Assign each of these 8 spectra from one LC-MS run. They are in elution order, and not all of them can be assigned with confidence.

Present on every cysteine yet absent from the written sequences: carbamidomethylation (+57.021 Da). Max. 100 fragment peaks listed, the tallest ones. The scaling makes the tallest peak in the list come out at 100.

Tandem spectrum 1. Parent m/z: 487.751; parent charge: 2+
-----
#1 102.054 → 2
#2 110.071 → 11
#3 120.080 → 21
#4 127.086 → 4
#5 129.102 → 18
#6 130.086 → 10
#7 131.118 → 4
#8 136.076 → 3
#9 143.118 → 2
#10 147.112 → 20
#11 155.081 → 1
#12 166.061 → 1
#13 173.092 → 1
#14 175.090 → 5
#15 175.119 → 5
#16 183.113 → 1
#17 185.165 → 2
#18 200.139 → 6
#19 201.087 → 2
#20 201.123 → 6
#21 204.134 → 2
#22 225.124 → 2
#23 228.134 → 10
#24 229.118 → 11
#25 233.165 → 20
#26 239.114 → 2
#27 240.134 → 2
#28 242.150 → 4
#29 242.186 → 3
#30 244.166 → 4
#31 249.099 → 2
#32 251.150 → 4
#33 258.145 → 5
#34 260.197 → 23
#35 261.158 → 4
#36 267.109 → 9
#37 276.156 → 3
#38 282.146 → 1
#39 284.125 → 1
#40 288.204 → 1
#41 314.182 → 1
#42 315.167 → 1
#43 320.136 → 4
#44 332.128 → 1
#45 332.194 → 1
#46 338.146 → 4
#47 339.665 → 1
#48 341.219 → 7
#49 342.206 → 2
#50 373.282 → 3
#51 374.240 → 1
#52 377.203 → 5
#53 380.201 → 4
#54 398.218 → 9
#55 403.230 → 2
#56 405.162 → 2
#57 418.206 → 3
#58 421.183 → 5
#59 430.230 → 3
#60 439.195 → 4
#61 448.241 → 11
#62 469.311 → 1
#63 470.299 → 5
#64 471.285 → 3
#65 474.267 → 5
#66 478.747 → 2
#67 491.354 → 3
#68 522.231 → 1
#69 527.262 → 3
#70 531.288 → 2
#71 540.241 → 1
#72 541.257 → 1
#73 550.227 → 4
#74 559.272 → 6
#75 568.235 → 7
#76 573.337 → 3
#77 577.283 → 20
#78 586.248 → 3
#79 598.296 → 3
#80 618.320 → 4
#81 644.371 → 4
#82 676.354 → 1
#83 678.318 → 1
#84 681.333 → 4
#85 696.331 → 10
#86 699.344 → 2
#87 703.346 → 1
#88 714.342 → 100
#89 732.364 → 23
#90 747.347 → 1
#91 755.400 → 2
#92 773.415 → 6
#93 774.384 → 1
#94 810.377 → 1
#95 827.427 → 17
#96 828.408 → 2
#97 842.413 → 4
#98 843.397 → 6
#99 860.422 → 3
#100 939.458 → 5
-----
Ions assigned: no assignments
Putative IDs: unidentified
Observed mass: 973.487 Da

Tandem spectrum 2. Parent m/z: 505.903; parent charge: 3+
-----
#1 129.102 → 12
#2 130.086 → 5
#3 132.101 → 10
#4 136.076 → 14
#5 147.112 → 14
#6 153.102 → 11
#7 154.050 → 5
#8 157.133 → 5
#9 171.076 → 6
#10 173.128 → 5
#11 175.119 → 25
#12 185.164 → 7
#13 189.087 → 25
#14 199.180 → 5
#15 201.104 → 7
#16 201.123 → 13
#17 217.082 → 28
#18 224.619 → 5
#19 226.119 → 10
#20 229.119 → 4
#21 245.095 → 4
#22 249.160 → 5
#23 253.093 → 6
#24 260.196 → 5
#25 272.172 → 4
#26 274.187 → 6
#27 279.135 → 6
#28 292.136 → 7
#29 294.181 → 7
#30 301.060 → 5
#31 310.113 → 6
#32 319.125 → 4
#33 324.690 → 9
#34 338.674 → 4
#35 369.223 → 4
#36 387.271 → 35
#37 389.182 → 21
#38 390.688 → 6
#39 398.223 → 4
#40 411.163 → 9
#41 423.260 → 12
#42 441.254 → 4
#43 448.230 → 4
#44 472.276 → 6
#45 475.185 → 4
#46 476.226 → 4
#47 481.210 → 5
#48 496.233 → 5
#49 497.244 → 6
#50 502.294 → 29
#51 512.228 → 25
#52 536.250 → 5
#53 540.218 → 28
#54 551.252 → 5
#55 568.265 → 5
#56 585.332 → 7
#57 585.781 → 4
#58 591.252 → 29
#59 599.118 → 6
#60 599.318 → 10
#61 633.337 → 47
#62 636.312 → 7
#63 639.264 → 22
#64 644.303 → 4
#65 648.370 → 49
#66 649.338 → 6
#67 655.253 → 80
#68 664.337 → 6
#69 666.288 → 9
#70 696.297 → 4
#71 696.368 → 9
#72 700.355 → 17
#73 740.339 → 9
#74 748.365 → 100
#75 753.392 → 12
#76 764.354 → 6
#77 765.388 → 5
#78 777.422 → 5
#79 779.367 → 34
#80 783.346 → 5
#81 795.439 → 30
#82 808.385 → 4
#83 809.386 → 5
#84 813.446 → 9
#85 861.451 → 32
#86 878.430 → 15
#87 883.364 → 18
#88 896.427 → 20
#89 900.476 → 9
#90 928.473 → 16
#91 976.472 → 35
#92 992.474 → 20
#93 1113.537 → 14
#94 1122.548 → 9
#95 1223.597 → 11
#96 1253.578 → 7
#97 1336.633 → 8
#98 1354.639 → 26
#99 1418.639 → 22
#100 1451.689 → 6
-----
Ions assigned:
y1+: 175.119
b2+: 245.095
y2+: 274.187
internal GHD: 310.113
b6-H2O++: 319.125
y3+: 387.271
internal TGHD: 411.163
internal DIDM: 475.185
b5-CH4SO+: 476.226
y4+: 502.294
a5+: 512.228
b5+: 540.218
y10++: 585.781
b6-CH4SO+: 591.252
y5+: 633.337
y11++: 636.312
b6+: 655.253
y6+: 748.365
y7+: 861.451
b8+: 883.364
y8+: 976.472
y9+: 1113.537
y11-H2O+: 1253.578
y12-CH4SO+: 1354.639
y12+: 1418.639
Putative IDs: {"PM(+15.99)TGHDIDMDLVR": "99%"}
Matched intensity: 45%; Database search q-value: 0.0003; Observed mass: 1514.687 Da

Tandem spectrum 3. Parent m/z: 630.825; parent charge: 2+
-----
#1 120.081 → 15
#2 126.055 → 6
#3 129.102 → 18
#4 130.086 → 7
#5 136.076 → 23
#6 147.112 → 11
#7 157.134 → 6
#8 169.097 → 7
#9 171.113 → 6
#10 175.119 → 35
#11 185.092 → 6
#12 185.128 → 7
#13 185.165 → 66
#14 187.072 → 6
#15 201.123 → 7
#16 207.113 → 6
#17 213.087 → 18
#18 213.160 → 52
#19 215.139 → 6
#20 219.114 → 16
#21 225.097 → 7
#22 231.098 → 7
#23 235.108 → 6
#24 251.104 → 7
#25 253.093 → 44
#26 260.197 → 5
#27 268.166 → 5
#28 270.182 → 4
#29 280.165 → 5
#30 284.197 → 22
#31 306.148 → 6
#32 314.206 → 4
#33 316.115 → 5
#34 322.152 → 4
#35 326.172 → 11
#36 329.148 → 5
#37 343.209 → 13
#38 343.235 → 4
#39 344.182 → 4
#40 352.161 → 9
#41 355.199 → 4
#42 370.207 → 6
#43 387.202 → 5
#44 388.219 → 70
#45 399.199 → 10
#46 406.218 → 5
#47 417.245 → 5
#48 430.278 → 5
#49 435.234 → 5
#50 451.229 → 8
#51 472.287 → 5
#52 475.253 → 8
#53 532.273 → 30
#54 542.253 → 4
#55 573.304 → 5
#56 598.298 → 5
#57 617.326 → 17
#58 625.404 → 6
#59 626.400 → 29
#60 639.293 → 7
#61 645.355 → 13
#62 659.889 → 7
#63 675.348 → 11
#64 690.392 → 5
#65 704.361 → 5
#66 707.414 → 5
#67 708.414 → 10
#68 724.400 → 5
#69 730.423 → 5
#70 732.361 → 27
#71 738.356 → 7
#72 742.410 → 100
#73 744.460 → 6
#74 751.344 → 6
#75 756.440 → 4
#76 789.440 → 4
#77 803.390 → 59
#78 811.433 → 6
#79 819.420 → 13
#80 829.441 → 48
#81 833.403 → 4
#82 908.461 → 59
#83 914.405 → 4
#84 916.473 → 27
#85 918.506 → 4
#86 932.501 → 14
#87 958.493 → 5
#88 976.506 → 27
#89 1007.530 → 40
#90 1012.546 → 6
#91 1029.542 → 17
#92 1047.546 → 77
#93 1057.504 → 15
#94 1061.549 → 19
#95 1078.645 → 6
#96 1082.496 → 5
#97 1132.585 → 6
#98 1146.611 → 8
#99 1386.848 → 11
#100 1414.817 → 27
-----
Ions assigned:
y1+: 175.119
b2-H2O+: 213.087
b2+: 231.098
b3-H2O+: 326.172
b3+: 344.182
y3+: 417.245
y5+: 617.326
y7+: 803.390
y8+: 916.473
Putative IDs: {"ETLLADAELER as its M+1 isotope": "90%"}
Matched intensity: 12%; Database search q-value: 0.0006; Observed mass: 1259.635 Da (M+1 peak)

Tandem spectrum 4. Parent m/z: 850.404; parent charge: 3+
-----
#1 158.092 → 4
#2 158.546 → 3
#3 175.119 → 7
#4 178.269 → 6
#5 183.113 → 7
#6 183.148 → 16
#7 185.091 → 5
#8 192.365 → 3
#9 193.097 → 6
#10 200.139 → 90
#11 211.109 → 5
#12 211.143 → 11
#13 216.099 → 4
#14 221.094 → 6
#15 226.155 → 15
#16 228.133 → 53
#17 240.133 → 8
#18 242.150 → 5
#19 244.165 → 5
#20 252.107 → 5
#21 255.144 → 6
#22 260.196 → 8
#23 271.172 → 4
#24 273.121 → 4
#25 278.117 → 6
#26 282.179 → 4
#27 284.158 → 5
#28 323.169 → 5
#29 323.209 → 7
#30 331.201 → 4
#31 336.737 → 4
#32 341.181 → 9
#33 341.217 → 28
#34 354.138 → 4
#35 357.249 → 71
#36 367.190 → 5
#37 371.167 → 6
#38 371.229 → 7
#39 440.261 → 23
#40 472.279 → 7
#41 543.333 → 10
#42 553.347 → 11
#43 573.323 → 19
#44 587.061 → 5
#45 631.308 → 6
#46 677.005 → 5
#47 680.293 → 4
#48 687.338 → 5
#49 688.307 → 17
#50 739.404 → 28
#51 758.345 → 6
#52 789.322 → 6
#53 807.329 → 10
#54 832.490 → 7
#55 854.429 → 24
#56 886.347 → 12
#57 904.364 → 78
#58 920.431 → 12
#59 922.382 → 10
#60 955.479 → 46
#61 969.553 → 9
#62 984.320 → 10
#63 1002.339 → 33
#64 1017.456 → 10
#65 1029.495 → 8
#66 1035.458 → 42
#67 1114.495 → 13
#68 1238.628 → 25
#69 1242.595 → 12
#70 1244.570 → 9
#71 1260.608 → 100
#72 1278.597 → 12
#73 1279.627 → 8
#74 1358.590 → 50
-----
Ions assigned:
y1-NH3+: 158.092
y1+: 175.119
a2+: 193.097
b2+: 221.094
y2-NH3+: 255.144
b3+: 278.117
y4+: 440.261
y5+: 553.347
y7+: 739.404
y8+: 854.429
y9+: 955.479
y12+: 1238.628
Putative IDs: {"GYGYGQGGGALQSDPSVTN(+0.98)GEIPAPR": "90%"}
Matched intensity: 17%; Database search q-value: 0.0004; Observed mass: 2548.190 Da

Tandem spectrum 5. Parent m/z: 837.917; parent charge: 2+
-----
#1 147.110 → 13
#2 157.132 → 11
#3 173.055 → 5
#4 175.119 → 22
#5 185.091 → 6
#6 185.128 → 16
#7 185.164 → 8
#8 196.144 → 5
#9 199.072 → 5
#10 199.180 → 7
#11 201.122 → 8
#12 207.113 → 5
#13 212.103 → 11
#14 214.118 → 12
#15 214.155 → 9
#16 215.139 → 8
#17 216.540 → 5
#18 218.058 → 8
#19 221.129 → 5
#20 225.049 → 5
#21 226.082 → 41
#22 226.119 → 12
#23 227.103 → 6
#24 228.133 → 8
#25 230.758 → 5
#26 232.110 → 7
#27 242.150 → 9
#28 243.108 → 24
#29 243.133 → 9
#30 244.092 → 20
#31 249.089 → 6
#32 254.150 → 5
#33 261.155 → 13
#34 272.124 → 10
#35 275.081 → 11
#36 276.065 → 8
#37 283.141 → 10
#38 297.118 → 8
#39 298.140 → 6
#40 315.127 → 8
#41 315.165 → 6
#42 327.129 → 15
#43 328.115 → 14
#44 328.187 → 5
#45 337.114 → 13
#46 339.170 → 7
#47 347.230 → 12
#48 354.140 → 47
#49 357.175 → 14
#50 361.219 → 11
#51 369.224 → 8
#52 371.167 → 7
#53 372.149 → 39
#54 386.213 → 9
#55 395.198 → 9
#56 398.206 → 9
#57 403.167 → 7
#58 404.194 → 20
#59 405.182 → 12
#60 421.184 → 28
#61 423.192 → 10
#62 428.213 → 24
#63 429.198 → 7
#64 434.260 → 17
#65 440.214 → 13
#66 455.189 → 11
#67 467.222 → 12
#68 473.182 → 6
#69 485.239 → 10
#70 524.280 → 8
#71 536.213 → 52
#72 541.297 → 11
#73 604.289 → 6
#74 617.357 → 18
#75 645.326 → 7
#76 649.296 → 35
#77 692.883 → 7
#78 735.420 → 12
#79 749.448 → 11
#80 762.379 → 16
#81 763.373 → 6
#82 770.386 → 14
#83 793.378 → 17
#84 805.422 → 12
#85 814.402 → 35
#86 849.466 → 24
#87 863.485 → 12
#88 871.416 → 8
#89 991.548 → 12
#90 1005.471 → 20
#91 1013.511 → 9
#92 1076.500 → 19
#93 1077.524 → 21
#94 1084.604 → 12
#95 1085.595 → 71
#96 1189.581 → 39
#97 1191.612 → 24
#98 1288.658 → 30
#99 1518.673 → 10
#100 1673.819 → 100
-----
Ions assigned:
b2-H2O+: 226.082
b2+: 244.092
y2+: 261.155
internal ANE-H2O: 297.118
internal ANE: 315.127
b3-H2O+: 354.140
internal NEL: 357.175
b3+: 372.149
y3+: 421.184
internal LANE: 428.213
b4-H2O+: 467.222
b4+: 485.239
y4+: 536.213
y5+: 649.296
y6+: 762.379
y8+: 1005.471
y9+: 1076.500
y10+: 1189.581
precursor+: 1673.819
Putative IDs: {"ENQILANELIDCNK as its M+1 isotope": "99%"}
Matched intensity: 37%; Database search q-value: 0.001; Observed mass: 1673.819 Da (M+1 peak)

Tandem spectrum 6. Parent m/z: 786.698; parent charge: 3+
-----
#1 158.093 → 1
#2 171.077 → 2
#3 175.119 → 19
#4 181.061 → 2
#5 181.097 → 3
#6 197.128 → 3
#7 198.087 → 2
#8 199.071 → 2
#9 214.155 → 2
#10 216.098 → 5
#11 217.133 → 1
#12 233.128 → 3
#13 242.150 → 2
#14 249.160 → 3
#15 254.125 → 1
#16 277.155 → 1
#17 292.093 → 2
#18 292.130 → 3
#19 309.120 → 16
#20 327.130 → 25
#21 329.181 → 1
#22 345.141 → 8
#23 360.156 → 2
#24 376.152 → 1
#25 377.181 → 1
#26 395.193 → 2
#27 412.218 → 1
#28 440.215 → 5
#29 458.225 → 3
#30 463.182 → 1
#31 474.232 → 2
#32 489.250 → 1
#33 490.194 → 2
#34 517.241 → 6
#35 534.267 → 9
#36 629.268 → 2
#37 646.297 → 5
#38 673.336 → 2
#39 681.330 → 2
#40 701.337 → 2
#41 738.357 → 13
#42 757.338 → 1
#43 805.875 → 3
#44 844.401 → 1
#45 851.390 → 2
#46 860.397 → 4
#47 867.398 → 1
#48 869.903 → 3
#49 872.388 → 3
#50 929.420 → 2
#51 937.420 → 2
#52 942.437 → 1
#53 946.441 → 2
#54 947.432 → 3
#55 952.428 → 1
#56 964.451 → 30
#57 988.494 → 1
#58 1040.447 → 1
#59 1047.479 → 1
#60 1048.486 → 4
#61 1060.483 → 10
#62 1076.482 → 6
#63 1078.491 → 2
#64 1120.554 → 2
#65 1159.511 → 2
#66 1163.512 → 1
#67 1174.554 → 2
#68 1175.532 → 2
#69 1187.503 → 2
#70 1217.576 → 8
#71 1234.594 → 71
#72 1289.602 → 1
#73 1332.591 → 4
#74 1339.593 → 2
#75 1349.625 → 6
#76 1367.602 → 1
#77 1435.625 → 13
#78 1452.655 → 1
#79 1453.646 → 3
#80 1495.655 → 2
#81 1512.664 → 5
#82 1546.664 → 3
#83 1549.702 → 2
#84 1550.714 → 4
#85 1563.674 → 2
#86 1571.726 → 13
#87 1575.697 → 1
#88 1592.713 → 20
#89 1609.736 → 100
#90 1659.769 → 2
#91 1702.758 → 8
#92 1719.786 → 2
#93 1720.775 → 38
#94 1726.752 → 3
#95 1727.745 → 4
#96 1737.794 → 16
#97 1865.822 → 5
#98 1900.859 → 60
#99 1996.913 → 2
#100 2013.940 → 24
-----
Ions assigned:
y1-NH3+: 158.093
y1+: 175.119
internal SQ-H2O: 198.087
b2-H2O+: 199.071
internal QL-CO: 214.155
internal SQ: 216.098
internal QL: 242.150
internal LY-CO: 249.160
internal LY: 277.155
internal YQ: 292.130
b3-H2O+: 327.130
internal SQL: 329.181
b3+: 345.141
internal PFD: 360.156
internal PYD: 376.152
b4-H2O+: 440.215
b4+: 458.225
internal PYDN: 490.194
y4-NH3+: 517.241
y4+: 534.267
internal PYDNR: 646.297
y5+: 681.330
y6+: 738.357
y14-H2O++: 860.397
y7+: 867.398
y8-H2O+: 946.441
y8-NH3+: 947.432
b16-H2O++: 952.428
y8+: 964.451
y9+: 1120.554
y10-NH3+: 1217.576
y10+: 1234.594
y11-NH3+: 1332.591
y11+: 1349.625
y12-NH3+: 1495.655
y13-NH3+: 1592.713
y13+: 1609.736
y14-H2O+: 1719.786
y14-NH3+: 1720.775
y14+: 1737.794
y15+: 1900.859
y16-NH3+: 1996.913
y16+: 2013.940
Putative IDs: {"ESQLYQPYDNRPEGFPFDR": "99%"}
Matched intensity: 75%; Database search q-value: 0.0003; Observed mass: 2357.072 Da

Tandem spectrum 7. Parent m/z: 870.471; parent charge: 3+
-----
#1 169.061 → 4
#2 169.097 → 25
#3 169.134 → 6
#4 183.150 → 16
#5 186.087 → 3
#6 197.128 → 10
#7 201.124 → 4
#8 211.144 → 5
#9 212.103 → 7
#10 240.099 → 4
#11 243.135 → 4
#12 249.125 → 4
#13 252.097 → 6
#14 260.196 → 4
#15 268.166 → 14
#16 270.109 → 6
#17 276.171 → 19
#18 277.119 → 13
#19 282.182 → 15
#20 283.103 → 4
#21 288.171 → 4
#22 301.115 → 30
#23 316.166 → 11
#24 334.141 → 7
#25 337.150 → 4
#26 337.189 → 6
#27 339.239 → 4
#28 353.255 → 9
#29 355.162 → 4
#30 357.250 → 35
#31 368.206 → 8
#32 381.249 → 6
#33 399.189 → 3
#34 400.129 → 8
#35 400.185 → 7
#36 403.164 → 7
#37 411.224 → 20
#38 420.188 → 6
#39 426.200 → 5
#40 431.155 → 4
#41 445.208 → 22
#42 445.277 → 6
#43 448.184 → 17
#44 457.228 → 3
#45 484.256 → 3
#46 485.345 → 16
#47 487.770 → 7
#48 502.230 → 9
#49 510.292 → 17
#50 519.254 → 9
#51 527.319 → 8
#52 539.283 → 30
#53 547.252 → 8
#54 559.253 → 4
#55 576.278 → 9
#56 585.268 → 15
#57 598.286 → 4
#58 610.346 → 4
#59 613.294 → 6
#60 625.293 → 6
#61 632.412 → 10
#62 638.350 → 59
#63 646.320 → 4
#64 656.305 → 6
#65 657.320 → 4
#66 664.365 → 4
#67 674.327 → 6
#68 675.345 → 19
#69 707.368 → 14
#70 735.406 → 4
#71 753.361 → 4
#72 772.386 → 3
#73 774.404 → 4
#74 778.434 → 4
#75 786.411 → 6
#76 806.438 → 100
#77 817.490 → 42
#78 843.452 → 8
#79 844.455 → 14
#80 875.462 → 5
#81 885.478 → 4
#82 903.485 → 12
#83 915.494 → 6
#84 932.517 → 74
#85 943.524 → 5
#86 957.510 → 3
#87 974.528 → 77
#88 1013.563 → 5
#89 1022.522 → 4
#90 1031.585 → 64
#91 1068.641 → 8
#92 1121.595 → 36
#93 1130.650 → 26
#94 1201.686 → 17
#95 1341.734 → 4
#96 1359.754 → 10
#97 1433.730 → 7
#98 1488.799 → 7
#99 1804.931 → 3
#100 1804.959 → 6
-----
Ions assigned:
internal PA: 169.097
a2+: 169.134
internal PI-CO: 183.150
internal GQ: 186.087
b2+: 197.128
internal PI: 211.144
internal LE: 243.135
internal FE-CO: 249.125
y2+: 260.196
b3+: 268.166
internal FK: 276.171
internal FE: 277.119
internal PAL: 282.182
internal N(+0.98)GQ: 301.115
internal PAF: 316.166
internal FEG: 334.141
internal EQP-H2O: 337.150
internal PAPA: 337.189
y3-H2O+: 339.239
a4+: 353.255
internal EQP: 355.162
y3+: 357.250
b4+: 381.249
internal PALE: 411.224
internal EQPA: 426.200
internal PAFE: 445.208
internal N(+0.98)GQF: 448.184
internal PAPAF: 484.256
y4+: 485.345
internal PAFEG: 502.230
b5+: 510.292
internal PALEQ: 539.283
internal PAPAFE: 613.294
y5+: 632.412
b6+: 638.350
b7+: 735.406
b8+: 806.438
y7+: 817.490
b9-H2O+: 885.478
b9+: 903.485
y8-NH3+: 915.494
y8+: 932.517
b10-NH3+: 957.510
b10+: 974.528
y9+: 1031.585
b11+: 1121.595
y10+: 1130.650
y11+: 1201.686
y13-H2O+: 1341.734
y13+: 1359.754
y14+: 1488.799
Putative IDs: {"VPALEQPAPAFEGTAVVN(+0.98)GQFKPIK": "90%", "PVALEQPAPAFEGTAVVN(+0.98)GQFKPIK": "10%"}
These differ by one swap of neighbours.
Matched intensity: 76%; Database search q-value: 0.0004; Observed mass: 2608.391 Da

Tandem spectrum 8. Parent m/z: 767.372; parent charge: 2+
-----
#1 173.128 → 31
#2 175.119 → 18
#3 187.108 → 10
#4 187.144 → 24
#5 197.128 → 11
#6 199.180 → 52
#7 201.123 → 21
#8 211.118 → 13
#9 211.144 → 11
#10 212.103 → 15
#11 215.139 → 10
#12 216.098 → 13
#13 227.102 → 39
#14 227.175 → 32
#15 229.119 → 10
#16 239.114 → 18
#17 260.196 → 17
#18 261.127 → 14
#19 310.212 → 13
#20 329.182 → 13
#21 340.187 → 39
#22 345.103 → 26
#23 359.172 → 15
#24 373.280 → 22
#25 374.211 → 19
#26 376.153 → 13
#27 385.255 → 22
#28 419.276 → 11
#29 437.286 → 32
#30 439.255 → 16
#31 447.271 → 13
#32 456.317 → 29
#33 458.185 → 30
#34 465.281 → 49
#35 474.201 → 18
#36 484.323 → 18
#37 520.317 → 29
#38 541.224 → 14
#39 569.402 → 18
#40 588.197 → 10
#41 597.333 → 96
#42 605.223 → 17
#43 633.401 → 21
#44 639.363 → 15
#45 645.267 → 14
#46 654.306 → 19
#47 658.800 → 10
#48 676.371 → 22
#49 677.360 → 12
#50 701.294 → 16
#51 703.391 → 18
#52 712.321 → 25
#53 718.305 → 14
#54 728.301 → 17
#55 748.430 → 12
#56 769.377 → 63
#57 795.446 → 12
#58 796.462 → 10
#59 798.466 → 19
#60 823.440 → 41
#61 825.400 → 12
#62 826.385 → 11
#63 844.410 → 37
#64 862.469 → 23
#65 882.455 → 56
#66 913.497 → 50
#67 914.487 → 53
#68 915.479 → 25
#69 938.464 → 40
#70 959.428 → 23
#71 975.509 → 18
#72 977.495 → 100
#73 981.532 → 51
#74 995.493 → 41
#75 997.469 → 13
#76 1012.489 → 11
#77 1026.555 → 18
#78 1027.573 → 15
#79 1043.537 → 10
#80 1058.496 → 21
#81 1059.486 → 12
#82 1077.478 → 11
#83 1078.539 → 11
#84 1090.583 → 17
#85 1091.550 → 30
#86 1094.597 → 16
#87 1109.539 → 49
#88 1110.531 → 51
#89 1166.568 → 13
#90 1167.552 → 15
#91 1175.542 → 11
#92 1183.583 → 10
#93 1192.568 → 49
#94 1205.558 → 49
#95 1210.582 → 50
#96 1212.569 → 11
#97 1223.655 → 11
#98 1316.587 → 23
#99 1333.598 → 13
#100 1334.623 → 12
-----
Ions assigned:
a2+: 173.128
b2+: 201.123
b3+: 329.182
y11-NH3++: 658.800
b6+: 712.321
y8+: 959.428
y9+: 1058.496
y10+: 1205.558
y11-NH3+: 1316.587
y11+: 1333.598
Putative IDs: {"SIQFVDWSPTGFK plus a sodium ion in place of a proton (+21.982 Da), site not determined": "40%", "something unlisted": "60%"}
Observed mass: 1532.729 Da

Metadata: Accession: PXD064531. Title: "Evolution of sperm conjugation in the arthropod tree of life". Conditions of this sample: organism: Cuerna striata; material: spermatostyles (pooled from several males); extract: SDS-PAGE gel slice, in-gel tryptic digest; fraction: gel slice 2. The digest was prepared with trypsin. Instrument of acquisition: Orbitrap Fusion Lumos.